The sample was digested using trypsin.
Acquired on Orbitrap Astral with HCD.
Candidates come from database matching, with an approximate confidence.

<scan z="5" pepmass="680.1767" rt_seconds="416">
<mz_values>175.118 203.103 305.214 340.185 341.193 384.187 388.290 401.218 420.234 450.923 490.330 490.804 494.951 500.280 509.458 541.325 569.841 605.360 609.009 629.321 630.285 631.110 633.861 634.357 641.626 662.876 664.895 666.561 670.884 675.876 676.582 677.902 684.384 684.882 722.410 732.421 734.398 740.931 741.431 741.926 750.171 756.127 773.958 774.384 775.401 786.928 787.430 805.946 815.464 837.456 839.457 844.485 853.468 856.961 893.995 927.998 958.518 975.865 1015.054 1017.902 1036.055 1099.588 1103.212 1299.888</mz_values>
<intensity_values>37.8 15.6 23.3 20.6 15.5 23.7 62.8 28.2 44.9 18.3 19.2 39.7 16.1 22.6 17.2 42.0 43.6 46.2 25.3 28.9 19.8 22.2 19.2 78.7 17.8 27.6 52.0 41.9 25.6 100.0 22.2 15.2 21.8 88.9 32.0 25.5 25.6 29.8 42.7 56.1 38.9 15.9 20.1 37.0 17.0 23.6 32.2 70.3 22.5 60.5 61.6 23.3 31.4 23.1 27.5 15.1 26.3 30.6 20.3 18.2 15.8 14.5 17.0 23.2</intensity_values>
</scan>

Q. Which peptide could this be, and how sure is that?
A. [TMTpro]-K[TMTpro]QDTGETIELTEDGK[TMTpro]PLEVPER (99%)

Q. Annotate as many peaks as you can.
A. b7-H2O++ (675.876), b7++ (684.882), b6++ (634.357), b9++ (805.946), y7+ (839.457), y12++ (837.456), b8++ M+1 (741.926), y9++ (664.895), int DGK[TMTpro] (605.360), y7++ (420.234), b5++ (569.841), b8++ (741.431), b4++ (541.325), b3++ (490.804), y1+ (175.118), y11++ M+1 (787.430), y10++ (722.410), b15+++ (853.468), y5+ (629.321), y3+ (401.218), y13++ (893.995), y14++ (958.518), int EDGK[TMTpro] (734.398), b8-H2O++ (732.421), y3-NH3+ (384.187), y11++ (786.928), intact tag (305.214), y4+ (500.280), precursor-H2O^5 (676.582), int PLE (340.185), y15++ (1015.054), int GK[TMTpro] (490.330)

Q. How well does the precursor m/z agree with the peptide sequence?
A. Error -4.0 ppm vs. calculated m/z 680.1794.

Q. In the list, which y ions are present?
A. y1, y3, y4, y5, y7, y9, y10, y11, y12, y13, y14 and y15.

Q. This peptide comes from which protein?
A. Vesicular glutamate transporter 2 (SLC17A6, Q9P2U8), residues 34 to 55.

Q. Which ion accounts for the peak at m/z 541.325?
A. m/z 541.325 is labelled b4++, which refers to the first 4 residues (KQDT), charge 2+.